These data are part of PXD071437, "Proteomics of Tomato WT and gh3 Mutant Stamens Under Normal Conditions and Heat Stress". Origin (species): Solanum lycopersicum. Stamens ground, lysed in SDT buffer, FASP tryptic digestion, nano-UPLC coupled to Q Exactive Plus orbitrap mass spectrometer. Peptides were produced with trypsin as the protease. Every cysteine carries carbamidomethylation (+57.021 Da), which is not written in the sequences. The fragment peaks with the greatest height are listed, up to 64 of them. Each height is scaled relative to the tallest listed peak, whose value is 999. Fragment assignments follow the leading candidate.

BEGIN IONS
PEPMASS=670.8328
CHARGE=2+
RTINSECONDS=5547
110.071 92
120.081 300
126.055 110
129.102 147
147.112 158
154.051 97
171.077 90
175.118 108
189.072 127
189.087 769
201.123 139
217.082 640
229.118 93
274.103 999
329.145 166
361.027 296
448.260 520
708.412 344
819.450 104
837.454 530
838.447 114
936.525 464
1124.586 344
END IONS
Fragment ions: 147.112 y1+, 448.260 y4+, 708.412 y6+, 837.454 y7+, 936.525 y8+, 1124.586 y10+, 217.082 b2+, 274.103 b3+, 129.102 y1-H2O+, 819.450 y7-H2O+, 189.087 a2+, 201.123 int(VE-CO), 229.118 int(VE), 120.081 Imm-F
Assignment: SEGMVEFIGMLK, probability 99%
Mods: none
Theoretical neutral mass: 1339.6516 Da
Intensity explained: 82%
Cleavages seen: 7 of 11
Organism: Solanum lycopersicum
Stretches of unproven order: S1-E2, F7-I8, G9-L11